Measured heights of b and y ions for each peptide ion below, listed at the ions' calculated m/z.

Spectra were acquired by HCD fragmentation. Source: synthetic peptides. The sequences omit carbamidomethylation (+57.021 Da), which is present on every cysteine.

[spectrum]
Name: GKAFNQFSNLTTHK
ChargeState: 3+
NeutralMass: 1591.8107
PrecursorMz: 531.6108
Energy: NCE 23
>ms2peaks
147.113, int 135 y1
186.124, int 352 b2
243.637, int 42 y4++
257.161, int 56 b3
284.172, int 39 y2
300.179, int 51 y5++
323.669, int 115 b6++
357.201, int 91 y6++
385.219, int 101 y3
397.203, int 120 b7++
400.717, int 151 y7++
404.229, int 76 b4
440.719, int 118 b8++
474.251, int 175 y8++
486.267, int 391 y4
497.741, int 97 b9++
554.283, int 184 b10++
604.807, int 61 b11++
646.331, int 289 b6
668.836, int 278 y11++
704.354, int 999 y12++
713.394, int 278 y6
793.399, int 110 b7
800.426, int 331 y7
994.474, int 65 b9

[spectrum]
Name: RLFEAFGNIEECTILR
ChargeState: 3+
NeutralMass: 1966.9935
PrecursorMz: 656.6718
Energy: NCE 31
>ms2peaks
175.119, int 632 y1
288.203, int 305 y2
401.287, int 105 y3
468.240, int 144 b8++
502.335, int 250 y4
524.782, int 225 b9++
546.303, int 149 b4
617.341, int 483 b5
662.365, int 483 y5
764.409, int 347 b6
791.408, int 609 y6
821.430, int 307 b7
920.451, int 844 y7
935.473, int 999 b8
1033.535, int 105 y8
1048.557, int 118 b9
1204.599, int 101 y10

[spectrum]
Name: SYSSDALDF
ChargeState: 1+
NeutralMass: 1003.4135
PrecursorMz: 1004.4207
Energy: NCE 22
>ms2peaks
251.103, int 81 b2
281.113, int 54 y2
338.135, int 45 b3
394.197, int 47 y3
465.234, int 64 y4
540.194, int 219 b5
580.261, int 63 y5
611.231, int 646 b6
667.293, int 113 y6
724.315, int 930 b7
754.325, int 219 y7
839.342, int 999 b8

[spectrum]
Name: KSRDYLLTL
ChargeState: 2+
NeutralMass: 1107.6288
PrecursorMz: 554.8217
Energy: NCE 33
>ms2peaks
132.102, int 205 y1
233.150, int 770 y2
325.666, int 23 b5++
346.234, int 25 y3
372.235, int 25 b3
382.208, int 284 b6++
438.751, int 380 b7++
487.262, int 83 b4
489.274, int 241 b8++
650.326, int 130 b5
763.410, int 677 b6
876.494, int 999 b7
977.541, int 107 b8
980.541, int 94 y8

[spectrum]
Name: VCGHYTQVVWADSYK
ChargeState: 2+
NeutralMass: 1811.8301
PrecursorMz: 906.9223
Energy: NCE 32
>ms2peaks
147.113, int 537 y1
260.106, int 220 b2
310.176, int 452 y2
317.128, int 102 b3
397.208, int 808 y3
423.682, int 91 b7++
454.187, int 861 b4
473.216, int 89 b8++
512.235, int 523 y4
522.750, int 79 b9++
583.272, int 646 y5
615.790, int 75 b10++
617.250, int 578 b5
651.308, int 89 b11++
718.298, int 242 b6
748.862, int 307 y12++
769.352, int 999 y6
777.373, int 275 y13++
846.356, int 477 b7
857.388, int 365 y14++
868.420, int 522 y7
945.425, int 669 b8
967.488, int 321 y8
1044.493, int 617 b9
1095.547, int 213 y9
1196.595, int 756 y10
1230.572, int 126 b10
1301.609, int 87 b11
1359.658, int 570 y11
1416.636, int 95 b12
1553.738, int 131 y13

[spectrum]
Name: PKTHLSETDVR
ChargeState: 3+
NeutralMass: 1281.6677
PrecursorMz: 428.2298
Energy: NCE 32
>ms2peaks
175.119, int 301 y1
226.155, int 72 b2
232.634, int 72 b4++
274.187, int 999 y2
289.176, int 183 b5++
332.692, int 60 b6++
389.214, int 68 y3
397.214, int 59 b7++
464.262, int 103 b4
478.743, int 99 y8++
490.262, int 170 y4
505.251, int 125 b9++
529.267, int 93 y9++
593.315, int 192 y10++
619.305, int 202 y5
706.337, int 590 y6
819.421, int 149 y7
956.480, int 50 y8

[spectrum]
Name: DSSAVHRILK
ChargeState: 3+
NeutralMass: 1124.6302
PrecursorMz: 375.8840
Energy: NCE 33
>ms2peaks
147.113, int 622 y1
187.144, int 19 y3++
203.066, int 216 b2
260.197, int 208 y2
265.195, int 47 y4++
333.724, int 905 y5++
373.281, int 73 y3
383.258, int 469 y6++
418.777, int 278 y7++
462.293, int 246 y8++
505.809, int 49 y9++
529.382, int 384 y4
666.441, int 999 y5
765.509, int 240 y6
836.547, int 84 y7

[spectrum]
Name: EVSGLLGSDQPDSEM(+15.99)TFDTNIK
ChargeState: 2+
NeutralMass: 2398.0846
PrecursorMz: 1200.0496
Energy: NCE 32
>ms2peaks
260.197, int 138 y2
373.172, int 141 b4
475.287, int 332 y4
486.256, int 411 b5
590.314, int 217 y5
599.340, int 143 b6
737.383, int 212 y6
838.430, int 201 y7
985.466, int 229 y8
1201.541, int 308 y10
1413.620, int 999 y12
1743.738, int 180 y15
1800.759, int 245 y16
1913.843, int 97 y17